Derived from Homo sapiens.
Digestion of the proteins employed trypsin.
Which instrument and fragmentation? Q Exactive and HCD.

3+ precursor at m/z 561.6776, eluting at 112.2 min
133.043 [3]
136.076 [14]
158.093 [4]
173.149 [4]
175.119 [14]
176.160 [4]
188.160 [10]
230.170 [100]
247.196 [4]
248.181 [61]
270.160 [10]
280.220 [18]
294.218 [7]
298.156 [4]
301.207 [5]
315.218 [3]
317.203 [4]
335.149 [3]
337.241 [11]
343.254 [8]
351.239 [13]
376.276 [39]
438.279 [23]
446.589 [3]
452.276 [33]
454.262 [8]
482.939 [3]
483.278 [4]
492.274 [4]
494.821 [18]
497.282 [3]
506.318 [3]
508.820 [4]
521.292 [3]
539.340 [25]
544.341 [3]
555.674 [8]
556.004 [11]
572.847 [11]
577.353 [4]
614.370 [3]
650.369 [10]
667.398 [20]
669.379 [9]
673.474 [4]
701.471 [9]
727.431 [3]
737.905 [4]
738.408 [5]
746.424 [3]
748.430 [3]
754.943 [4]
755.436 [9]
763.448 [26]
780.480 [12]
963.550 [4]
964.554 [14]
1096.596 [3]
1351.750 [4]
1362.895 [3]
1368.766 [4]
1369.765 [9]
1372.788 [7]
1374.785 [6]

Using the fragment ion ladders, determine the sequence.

Precursor m/z = 561.6776, charge = 3+, neutral mass = 1682.011 Da.

Starting from water plus a proton (19.018), the y series reads from the C-terminus:
y1 376.276: +357.258 = K(+229.16)
y2 539.340: +163.064 = Y
y3 667.398: +128.058 = Q
y4 780.480: +113.082 = L/I
y6 1096.596: +316.116 = a gap consistent with C(+57.02) + R
Gap between the last y ion and the whole peptide (MH+): 586.42 = K(+229.16) with the terminal +229.16

Result: [TMT6plex]-K[TMT6plex]<gap 316.116>LQYK[TMT6plex], incomplete where a mass is shown. I and L are not distinguished.

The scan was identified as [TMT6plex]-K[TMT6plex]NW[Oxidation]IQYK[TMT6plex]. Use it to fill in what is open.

316.116 Da is NW[Oxidation], whose residues add up to 316.117.
The peptide's calculated mass is 1682.012 Da.

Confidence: 90%
Marked peaks: y1 376.276; y2 539.340; y3 667.398; y4 780.480; y6 1096.596; b1^2 294.218; b2 701.471; b2^2 351.239; b3^2 452.276; b4^2 508.820; b5^2 572.847; y3-NH3 650.369; a2 673.474; p-H2O^3 555.674; p-NH3^3 556.004; immonium Y 136.076; cleaved tag 230.170